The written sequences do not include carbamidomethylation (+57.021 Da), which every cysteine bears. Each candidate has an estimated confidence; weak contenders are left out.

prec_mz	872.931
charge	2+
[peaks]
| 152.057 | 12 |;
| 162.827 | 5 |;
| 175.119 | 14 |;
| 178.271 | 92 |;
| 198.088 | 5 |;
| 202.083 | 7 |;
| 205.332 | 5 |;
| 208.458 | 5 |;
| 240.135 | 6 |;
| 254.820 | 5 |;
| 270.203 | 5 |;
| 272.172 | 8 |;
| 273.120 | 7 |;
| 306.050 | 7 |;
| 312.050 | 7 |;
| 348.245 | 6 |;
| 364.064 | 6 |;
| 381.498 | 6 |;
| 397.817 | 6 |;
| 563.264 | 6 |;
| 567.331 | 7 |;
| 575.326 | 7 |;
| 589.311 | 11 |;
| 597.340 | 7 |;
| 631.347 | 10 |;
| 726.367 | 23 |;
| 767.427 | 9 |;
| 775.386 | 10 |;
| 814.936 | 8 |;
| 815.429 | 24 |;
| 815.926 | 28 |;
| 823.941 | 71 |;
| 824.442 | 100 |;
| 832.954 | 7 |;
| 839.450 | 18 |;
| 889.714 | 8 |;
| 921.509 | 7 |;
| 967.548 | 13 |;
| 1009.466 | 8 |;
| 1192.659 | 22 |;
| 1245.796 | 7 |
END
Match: NSAIS(ph)PQKIHNQTAR
Estimated confidence: confident
Modified residues: phosphorylation on S5
Formula: C69H118N25O26P
Share of listed intensity explained: 48%
Cleavages seen: 8 of 14
Neutral mass: 1743.847 Da
Peak assignments: 824.442 = precursor-H3PO4^2 iso1; 823.941 = precursor-H3PO4^2; 726.367 = y6; 1192.659 = y10; 839.450 = y7; 175.119 = y1; 967.548 = y8; 589.311 = y5; 631.347 = y11-H3PO4^2; 921.509 = b9-H3PO4; 273.120 = b3; 202.083 = b2

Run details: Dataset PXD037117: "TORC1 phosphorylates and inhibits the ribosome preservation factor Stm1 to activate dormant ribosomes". Species listed for the study: Saccharomyces cerevisiae and Homo sapiens. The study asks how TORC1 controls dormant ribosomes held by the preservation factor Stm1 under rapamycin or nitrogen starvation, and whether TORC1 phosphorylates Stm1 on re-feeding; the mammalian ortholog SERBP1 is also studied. The sample: extract: phosphopeptides (Fe(III)-IMAC enrichment). Mass spectrometer: Orbitrap Fusion Lumos.